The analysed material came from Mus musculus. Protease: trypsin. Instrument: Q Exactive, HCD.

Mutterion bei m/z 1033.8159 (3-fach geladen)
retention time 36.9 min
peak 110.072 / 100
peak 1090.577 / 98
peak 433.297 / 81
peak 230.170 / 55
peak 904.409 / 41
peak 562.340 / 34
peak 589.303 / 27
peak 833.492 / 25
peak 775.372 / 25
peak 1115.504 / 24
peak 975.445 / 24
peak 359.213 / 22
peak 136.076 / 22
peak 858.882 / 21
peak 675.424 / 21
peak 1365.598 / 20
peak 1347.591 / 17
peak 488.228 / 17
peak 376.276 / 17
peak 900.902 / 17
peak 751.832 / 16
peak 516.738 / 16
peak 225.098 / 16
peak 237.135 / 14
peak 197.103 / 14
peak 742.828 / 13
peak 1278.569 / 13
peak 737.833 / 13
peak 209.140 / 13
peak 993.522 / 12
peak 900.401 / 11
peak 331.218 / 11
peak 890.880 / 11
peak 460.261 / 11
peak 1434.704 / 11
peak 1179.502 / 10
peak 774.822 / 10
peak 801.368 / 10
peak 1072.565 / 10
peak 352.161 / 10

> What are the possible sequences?
* [TMT6plex]-ETEGEEAGM[Oxidation]YSHVDTQPC[Carbamidomethyl]GTLEGK[TMT6plex], 99%

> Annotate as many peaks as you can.
H immonium (110.072); y8 (1090.577); y2 (433.297); whole tag (230.170); b6 (904.409); y3 (562.340); b3 (589.303); y6 (833.492); b5 (775.372); b9-CH4SO (1115.504); b7 (975.445); b1 (359.213); Y immonium (136.076); y4 (675.424); b11-CH4SO (1365.598); y1 (376.276); int(SH) (225.098); int(HV) (237.135); int(SH-CO) (197.103); b10-CH4SO (1278.569); int(HV-CO) (209.140); y7 (993.522); a1 (331.218); b14²⁺ (890.880); b2 (460.261); y11 (1434.704); b9 (1179.502); b12-H2O²⁺ (774.822); y8-H2O (1072.565); int(HVD) (352.161)

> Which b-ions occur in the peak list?
b1, b2, b3, b5, b6, b7, b9 and b14.